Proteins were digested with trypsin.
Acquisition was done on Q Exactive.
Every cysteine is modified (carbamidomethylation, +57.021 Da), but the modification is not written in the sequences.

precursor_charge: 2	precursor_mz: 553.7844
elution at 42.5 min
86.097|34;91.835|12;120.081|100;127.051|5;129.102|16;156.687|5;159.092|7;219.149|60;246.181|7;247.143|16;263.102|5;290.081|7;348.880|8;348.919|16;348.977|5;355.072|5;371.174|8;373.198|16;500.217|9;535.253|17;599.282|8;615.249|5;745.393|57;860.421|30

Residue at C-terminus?
Lysine (K).

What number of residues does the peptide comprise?
Residue count: 9.

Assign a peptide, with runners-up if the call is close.
VFDPLCEVK (very strong)

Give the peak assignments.
- 86.097: L/I immonium
- 120.081: F immonium
- 129.102: y1-H2O
- 219.149: a2
- 246.181: y2
- 247.143: b2
- 263.102: FD internal
- 290.081: CE internal
- 371.174: PLC internal
- 373.198: y6(2+)
- 500.217: PLCE internal
- 535.253: y4
- 599.282: PLCEV internal
- 745.393: y6
- 860.421: y7

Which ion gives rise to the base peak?
That's F immonium at m/z 120.081, in other words the immonium ion of phenylalanine.